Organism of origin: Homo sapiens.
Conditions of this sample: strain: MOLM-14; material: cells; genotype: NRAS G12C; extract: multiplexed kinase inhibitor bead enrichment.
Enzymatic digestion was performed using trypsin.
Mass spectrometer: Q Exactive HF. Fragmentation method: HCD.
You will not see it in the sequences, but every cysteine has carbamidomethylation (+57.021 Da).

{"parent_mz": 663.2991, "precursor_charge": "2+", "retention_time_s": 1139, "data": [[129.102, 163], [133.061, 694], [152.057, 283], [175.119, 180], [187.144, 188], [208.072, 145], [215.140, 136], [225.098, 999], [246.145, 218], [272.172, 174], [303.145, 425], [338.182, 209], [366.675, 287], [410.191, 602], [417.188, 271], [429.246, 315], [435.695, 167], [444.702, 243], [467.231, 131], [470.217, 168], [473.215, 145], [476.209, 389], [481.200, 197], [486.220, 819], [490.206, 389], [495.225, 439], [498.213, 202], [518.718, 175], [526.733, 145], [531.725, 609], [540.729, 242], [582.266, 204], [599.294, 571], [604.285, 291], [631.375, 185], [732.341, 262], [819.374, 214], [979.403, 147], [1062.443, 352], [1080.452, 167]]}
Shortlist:
- SHLEHQSCTIN 0.99
Elemental formula: C53H84N18O20S
Monoisotopic mass: 1324.5830 Da
Mass error: +0.5 ppm
Explained intensity: 51%
From protein: Interleukin-1 receptor-associated kinase 3 (IRAK3, Q9Y616)
Location: 319-329
Protein's organism: Homo sapiens
Neutral mass: 1324.584 Da
Order not fixed by the main ion series: S1-H2, E4-H5
Interpreted peaks: 133.061 -> y1, 187.144 -> int TI-28, 215.140 -> int TI, 225.098 -> b2, 246.145 -> y2, 338.182 -> b3, 366.675 -> b6^2, 410.191 -> b7^2, 481.200 -> b8-18^2, 490.206 -> b8^2, 531.725 -> b9-18^2, 540.729 -> b9^2, 604.285 -> b5, 732.341 -> b6, 819.374 -> b7, 979.403 -> b8, 1062.443 -> b9-18, 1080.452 -> b9